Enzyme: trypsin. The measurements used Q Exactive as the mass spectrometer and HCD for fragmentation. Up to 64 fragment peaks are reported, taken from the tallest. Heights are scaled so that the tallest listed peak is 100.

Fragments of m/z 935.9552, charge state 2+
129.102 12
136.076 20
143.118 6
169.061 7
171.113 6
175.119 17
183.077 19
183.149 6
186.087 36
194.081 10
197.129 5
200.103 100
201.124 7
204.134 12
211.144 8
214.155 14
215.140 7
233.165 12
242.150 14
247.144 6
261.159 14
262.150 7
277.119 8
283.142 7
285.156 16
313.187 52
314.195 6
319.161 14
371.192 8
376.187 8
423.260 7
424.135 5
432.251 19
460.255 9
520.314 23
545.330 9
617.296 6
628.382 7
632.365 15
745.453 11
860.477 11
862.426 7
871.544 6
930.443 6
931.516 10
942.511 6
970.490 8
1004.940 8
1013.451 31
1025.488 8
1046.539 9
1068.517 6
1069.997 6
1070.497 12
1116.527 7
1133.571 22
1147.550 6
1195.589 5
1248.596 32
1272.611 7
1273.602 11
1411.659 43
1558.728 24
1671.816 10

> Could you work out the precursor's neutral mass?
The neutral mass is 1869.896 Da, from (m/z − 1.00728) × 2.

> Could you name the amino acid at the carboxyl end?
Lysine [K].

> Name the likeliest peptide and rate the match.
- AQLFYDSDADLSLLS(fo)GK - good, 90%

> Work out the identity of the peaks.
129.10 = y1-H2O, 136.08 = immonium Y, 183.08 = b2-NH3, 200.10 = b2, 201.12 = LS internal, 204.13 = y2, 214.16 = QL-CO internal, 233.17 = LF-CO internal, 242.15 = QL internal, 261.16 = LF internal, 313.19 = b3, 319.16 = y3, 432.25 = y4, 460.26 = b4, 545.33 = y5, 632.37 = y6, 745.45 = y7, 860.48 = y8, 931.52 = y9, 1046.54 = y10, 1133.57 = y11, 1248.60 = y12, 1411.66 = y13, 1558.73 = y14, 1671.82 = y15

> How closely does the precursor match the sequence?
Expected m/z 935.9571; deviation -2.0 ppm.

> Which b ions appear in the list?
b2, b3 and b4.

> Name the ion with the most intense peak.
That's b2 at m/z 200.103, in other words the first 2 residues (AQ), charge 1+.

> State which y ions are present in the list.
y2, y3, y4, y5, y6, y7, y8, y9, y10, y11, y12, y13, y14 and y15.